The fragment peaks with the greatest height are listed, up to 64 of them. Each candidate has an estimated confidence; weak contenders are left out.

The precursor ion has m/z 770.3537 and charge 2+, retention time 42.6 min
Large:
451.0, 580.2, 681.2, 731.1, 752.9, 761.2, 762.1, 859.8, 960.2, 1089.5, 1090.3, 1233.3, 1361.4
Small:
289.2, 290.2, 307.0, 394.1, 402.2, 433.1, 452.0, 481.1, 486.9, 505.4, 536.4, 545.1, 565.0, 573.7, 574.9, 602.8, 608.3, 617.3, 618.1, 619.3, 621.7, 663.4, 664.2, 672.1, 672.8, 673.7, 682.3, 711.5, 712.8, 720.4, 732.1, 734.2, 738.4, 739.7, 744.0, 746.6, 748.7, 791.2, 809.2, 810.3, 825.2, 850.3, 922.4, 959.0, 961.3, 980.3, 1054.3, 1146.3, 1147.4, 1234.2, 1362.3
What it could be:
1. [TMT6plex]-QEMLQTEGSQC[Carbamidomethyl] | 99%
Mods: a TMT 6/10/11-plex tag on the N-terminus and carbamidomethylation on C11
Error: +1.3 ppm
Intensity explained: 59%
Measured neutral mass: 1538.693 Da
Residues the ladder does not order: Q1-E2
Ions assigned: 307.0 -> y2, 394.1 -> y3, 433.1 -> y4-H2O, 451.0 -> y4, 452.0 -> y4 isotope, 486.9 -> b2, 580.2 -> y5, 664.2 -> y6-NH3, 681.2 -> y6, 682.3 -> y6 isotope, 731.1 -> b4, 732.1 -> b4 isotope, 761.2 -> precursor-H2O^2, 791.2 -> y7-H2O, 809.2 -> y7, 810.3 -> y7 isotope, 922.4 -> y8, 960.2 -> b6, 961.3 -> b6 isotope, 1089.5 -> b7, 1090.3 -> b7 isotope, 1146.3 -> b8, 1147.4 -> b8 isotope, 1233.3 -> b9, 1234.2 -> b9 isotope, 1361.4 -> b10, 1362.3 -> b10 isotope

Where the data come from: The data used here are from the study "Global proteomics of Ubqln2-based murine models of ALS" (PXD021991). Species listed for the study: Homo sapiens and Mus musculus. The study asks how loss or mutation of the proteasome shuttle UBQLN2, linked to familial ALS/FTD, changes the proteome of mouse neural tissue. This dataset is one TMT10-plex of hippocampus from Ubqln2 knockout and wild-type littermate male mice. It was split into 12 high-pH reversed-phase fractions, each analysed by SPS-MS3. Experimental condition: material: hippocampus; tmt channels: Ubqln2 knockout and wild type littermates mixed; method: TMT10-plex SPS-MS3, Orbitrap Fusion; fraction: 8. The proteins underwent trypsin digestion. Fragmentation = CID. Expect fragment mass errors of up to 0.5 m/z.